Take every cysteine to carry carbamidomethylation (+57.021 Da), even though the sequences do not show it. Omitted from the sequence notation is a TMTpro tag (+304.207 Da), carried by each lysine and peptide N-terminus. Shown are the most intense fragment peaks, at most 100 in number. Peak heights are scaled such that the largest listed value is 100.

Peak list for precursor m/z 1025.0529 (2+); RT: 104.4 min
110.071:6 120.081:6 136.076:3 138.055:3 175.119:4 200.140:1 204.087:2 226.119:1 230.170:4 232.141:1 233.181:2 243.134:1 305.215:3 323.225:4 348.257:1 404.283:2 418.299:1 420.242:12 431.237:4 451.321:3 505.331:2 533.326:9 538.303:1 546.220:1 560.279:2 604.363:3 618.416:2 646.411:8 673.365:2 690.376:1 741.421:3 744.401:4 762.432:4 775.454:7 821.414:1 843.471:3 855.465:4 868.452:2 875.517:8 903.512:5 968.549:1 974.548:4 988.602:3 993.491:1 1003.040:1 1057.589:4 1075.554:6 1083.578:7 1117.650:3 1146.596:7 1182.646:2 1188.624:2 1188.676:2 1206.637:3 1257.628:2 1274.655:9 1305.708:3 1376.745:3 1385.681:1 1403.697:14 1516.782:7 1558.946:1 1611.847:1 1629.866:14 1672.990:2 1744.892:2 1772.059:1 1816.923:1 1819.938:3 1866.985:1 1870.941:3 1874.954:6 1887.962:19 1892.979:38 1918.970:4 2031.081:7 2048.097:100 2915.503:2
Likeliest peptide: DLIEQATMVALEQAGR 99%
Elemental formula: C81[13C]7H150N22[15N]2O29S
Error: +0.8 ppm
Bonds covered: 13 of 15
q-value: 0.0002
Neutral mass: 2048.091 Da
Fragment matches: 175.119 y1, 232.141 y2, 305.215 whole tag, 420.242 b1, 431.237 y4, 505.331 a2, 533.326 b2, 560.279 y5, 618.416 a3, 646.411 b3, 673.365 y6, 744.401 y7, 775.454 b4, 843.471 y8, 875.517 a5, 903.512 b5, 974.548 b6, 1057.589 b7-H2O, 1075.554 y10, 1146.596 y11, 1188.624 b8-H2O, 1206.637 b8, 1257.628 y12-NH3, 1274.655 y12, 1305.708 b9, 1376.745 b10, 1385.681 y13-H2O, 1403.697 y13, 1516.782 y14, 1611.847 y15-H2O, 1629.866 y15

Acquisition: The sample was taken from Rattus norvegicus. The sample was digested using trypsin. Instrument for these spectra: Q Exactive HF.